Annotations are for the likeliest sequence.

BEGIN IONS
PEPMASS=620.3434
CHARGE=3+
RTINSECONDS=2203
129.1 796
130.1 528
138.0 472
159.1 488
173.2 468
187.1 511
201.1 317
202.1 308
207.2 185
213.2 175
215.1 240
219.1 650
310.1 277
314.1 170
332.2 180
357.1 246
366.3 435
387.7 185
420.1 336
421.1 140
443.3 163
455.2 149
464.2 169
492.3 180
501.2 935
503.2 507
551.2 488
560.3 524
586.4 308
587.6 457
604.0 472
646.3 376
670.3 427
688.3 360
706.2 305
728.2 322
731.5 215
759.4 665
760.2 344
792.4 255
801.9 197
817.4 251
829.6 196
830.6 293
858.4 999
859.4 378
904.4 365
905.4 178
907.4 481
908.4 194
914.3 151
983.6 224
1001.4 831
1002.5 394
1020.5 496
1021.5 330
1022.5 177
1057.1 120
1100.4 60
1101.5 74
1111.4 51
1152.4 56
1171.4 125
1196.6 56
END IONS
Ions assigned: 357.1 y3-H2O; 492.3 y10-H2O(2+); 501.2 y10(2+); 503.2 y5; 551.2 y11(2+); 560.3 y6; 586.4 b10(2+); 646.3 b5; 688.3 y7; 728.2 y14(2+); 759.4 b6; 760.2 b6+i; 817.4 y8; 830.6 a7; 858.4 b7; 859.4 b7+i; 904.4 y9; 905.4 y9+i; 1001.4 y10; 1002.5 y10+i; 1100.4 y11; 1196.6 y12-NH3
Likeliest peptide: FTRQLIVPSEQGGALSR
Probability correct: 99%
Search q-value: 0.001; From protein: AP-3 complex subunit beta-2 (Ap3b2, Q9JME5); Residues: 581-597; Order not shown by the fragments: F1-R3, Q4-L5, G13-R17

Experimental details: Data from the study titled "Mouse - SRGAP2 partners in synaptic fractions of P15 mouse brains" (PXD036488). Origin (species): Mus musculus. Sample details: strain: Swiss; material: brain synaptic membrane fraction; time: postnatal day 15; extract: co-immunoprecipitation, on-bead tryptic digest. enzyme=trypsin. Spectra from Orbitrap Fusion, fragmentation method HCD. Fragment m/z values are accurate only to about 0.5.